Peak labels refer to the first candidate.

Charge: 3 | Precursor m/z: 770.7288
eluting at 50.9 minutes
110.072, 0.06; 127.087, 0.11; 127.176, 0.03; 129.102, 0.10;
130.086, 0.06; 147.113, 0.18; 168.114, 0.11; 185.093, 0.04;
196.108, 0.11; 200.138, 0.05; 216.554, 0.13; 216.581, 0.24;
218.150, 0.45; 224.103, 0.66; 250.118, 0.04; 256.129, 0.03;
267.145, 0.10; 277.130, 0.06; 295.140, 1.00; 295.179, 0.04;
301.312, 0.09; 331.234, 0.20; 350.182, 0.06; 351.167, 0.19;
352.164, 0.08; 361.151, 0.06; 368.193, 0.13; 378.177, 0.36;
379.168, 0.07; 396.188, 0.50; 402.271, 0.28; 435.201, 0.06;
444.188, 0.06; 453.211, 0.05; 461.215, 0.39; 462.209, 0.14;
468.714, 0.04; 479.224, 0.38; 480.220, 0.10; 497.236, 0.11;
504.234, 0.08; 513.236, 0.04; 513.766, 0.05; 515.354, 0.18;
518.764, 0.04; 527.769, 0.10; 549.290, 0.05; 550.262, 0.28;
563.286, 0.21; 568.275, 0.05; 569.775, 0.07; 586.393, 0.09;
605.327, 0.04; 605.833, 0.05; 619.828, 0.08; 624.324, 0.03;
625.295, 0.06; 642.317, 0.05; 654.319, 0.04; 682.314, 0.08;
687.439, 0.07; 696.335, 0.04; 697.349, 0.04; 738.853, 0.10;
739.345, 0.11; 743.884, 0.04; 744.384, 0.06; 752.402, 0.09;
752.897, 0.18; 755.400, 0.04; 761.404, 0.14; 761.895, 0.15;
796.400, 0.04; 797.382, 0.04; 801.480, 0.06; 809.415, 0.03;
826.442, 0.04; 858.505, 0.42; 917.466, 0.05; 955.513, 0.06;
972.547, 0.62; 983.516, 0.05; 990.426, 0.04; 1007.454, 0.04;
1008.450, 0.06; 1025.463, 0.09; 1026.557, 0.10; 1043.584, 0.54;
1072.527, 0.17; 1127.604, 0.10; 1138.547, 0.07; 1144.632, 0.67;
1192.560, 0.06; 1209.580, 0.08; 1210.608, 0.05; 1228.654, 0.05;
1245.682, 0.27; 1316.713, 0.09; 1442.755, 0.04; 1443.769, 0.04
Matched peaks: 147.113 y1, 1072.527 y10, 917.466 b9, 527.769 b10^2, 563.286 b11^2, 619.828 b12^2, 129.102 y1-18, 130.086 y1-17, 518.764 b10-18^2, 110.072 imm(H)
Rank 1: SSSSRTPLTHALPGLSEQEGQK (60%); other (40%)
Measured neutral mass: 2309.165 Da

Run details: The sample was taken from Mus musculus. The sample: strain: C57BL/10J; extract: SDS lysate, MED FASP LysC and trypsin digest. Proteins were subjected to digestion with trypsin. Instrument: Q Exactive HF (fragmentation by HCD).